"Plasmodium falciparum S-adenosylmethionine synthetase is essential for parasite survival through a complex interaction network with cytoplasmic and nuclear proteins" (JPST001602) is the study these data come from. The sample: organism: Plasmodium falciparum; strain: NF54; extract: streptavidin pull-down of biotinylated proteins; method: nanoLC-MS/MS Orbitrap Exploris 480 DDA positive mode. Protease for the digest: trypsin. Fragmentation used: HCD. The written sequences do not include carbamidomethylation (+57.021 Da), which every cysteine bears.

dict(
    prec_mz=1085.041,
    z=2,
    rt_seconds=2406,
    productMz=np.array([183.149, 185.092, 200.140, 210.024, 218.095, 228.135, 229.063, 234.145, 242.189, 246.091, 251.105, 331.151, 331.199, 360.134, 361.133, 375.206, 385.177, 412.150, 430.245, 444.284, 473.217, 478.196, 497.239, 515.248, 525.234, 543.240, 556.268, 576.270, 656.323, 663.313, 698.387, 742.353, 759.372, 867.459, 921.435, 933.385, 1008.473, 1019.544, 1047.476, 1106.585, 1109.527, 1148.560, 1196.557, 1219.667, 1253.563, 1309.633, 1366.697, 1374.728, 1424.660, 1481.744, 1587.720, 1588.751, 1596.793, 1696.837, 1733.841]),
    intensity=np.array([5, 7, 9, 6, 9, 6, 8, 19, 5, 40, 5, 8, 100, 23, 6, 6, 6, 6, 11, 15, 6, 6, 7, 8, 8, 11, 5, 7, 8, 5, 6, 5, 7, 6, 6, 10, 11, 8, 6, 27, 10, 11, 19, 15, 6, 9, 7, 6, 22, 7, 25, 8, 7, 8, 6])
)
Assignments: 234.145 y2, 331.199 y3, 444.284 y4, 1019.544 y9, 1106.585 y10, 1219.667 y11, 1696.837 y15, 246.091 b2, 360.134 b3, 473.217 b4, 229.063 b2-NH3, 933.385 b8-NH3, 218.095 a2, 185.092 internal-PS, 200.140 internal-NL-CO, 228.135 internal-NL, 375.206 internal-NFI, 478.196 internal-TDNF
Interpretation: NMNLTDNFISSNLNFIPSK
ID confidence: 99%
Could also be: nothing close
PTMs: none
Chemical formula: C95H149N25O31S
Theoretical neutral mass: 2168.0572 Da
Matched intensity: 51%
Bond coverage: 9 of 18
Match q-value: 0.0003
Precursor neutral mass: 2168.067 Da
Order not shown by the fragments: N1-M2, T5-F8, S11-F15, S18-K19